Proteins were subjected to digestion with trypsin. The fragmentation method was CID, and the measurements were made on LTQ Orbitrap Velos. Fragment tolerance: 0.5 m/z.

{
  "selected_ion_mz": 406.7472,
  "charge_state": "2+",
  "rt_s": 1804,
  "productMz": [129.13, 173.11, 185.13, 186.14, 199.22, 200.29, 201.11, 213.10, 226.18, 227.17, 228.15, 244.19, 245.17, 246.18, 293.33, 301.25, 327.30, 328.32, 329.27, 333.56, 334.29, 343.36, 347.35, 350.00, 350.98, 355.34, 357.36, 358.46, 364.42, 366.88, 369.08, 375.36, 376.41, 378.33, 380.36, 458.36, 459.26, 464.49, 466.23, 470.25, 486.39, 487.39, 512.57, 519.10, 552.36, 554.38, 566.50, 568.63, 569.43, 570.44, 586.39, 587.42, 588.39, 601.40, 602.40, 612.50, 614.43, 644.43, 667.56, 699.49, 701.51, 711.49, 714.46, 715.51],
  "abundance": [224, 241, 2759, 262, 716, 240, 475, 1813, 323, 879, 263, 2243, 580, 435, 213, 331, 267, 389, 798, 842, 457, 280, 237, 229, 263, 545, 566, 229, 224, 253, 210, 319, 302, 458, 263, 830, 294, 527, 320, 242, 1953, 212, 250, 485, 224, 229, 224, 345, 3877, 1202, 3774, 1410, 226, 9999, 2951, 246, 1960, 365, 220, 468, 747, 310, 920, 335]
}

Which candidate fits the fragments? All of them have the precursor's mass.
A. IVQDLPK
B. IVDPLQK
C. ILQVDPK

Option C. b and y ions that find a matching peak: 6 for A, 4 for B and 9 for C.

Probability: 90%
Annotation: y2 +PK (244.19), y4 +VD (458.36), y5 +Q (586.39), y6 +L (699.49), b3 +ILQ (355.34), b5 +VD (569.43), y1-H2O (129.13), y2-H2O (226.18), b5-NH3 (552.36), a2 (199.22), a3 (327.30), b2 or y2-NH3 (227.17), y4 iso1 (459.26), b5 iso1 (570.44), y5 iso1 (587.42)